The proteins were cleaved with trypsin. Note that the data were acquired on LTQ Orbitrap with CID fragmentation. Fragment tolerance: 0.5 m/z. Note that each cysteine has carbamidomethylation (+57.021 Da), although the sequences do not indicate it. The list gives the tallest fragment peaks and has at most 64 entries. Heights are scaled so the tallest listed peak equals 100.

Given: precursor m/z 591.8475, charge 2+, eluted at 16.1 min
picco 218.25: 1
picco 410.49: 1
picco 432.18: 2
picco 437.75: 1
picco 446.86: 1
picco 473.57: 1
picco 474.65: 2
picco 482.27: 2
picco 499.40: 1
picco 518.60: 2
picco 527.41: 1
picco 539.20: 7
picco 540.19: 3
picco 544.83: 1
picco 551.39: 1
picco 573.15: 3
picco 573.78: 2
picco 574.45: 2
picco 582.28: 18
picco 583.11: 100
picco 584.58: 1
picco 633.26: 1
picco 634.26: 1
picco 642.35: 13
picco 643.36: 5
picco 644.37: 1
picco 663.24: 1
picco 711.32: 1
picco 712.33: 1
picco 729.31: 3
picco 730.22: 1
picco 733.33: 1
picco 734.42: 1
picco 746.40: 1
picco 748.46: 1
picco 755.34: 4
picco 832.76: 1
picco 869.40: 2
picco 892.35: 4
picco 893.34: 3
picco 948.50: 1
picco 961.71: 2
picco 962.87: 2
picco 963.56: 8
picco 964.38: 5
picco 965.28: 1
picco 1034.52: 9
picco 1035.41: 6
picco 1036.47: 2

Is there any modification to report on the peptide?
None to report.

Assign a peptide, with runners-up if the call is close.
QGKNPLIVEGK (99%)

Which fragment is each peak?
y4+ (432.18); prec-H2O++ (583.11); y7+ (755.34)

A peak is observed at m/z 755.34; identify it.
The ion y7+ gives the peak at m/z 755.34; it corresponds to the last 7 residues (PLIVEGK), charge 1+.

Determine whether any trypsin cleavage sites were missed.
1 (after K3).